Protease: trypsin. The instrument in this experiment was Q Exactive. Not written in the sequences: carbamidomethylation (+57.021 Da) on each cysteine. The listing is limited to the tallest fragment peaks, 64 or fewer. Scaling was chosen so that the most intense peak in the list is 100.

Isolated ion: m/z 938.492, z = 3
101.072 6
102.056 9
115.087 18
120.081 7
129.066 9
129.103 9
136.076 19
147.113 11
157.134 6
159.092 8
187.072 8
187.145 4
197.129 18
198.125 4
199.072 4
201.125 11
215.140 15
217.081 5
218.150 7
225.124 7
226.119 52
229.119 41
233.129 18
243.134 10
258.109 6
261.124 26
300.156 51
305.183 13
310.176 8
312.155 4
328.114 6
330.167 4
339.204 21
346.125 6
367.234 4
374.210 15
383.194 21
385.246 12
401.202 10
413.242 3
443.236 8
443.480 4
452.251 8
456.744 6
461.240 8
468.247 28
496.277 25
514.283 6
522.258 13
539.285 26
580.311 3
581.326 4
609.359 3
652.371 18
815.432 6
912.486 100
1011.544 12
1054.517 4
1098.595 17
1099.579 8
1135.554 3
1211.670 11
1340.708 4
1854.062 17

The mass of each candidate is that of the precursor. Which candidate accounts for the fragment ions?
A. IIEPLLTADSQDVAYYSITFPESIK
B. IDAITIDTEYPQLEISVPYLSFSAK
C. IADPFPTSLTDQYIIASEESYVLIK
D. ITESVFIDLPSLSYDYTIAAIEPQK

Candidate B: IDAITIDTEYPQLEISVPYLSFSAK.

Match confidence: very high
Labelled peaks:
y8+	912.486
PQ internal	226.119
b3+	300.156
b2+	229.119
PQLE internal	468.247
y5+	539.285
YP internal	261.124
b5-H2O+	496.277
PQL internal	339.204
imm(Y)	136.076
y6+	652.371
YP-CO internal	233.129
VP internal	197.129
y10+	1098.595
IT internal	215.140
PYL internal	374.210
y5-NH3+	522.258
y3+	305.183
a4+	385.246
y9+	1011.544
a2+	201.125
y1+	147.113
y11+	1211.670
DAIT internal	401.202
LE internal	243.134
imm(E)	102.056
y1-H2O+	129.103
PYLS internal	461.240
y4+	452.251
DA internal	187.072
LE-H2O internal	225.124
imm(F)	120.081
y2+	218.150
imm(Q)	101.072
DTE-H2O internal	328.114
DTE internal	346.125
y8++	456.744
y7+	815.432
b5+	514.283
DT internal	217.081
TID internal	330.167
y12+	1340.708
TID-H2O internal	312.155
DT-H2O internal	199.072
PQLEI internal	581.326
PQ-CO internal	198.125
IT-CO internal	187.145
b4+	413.242
b6-H2O+	609.359
b10+	1135.554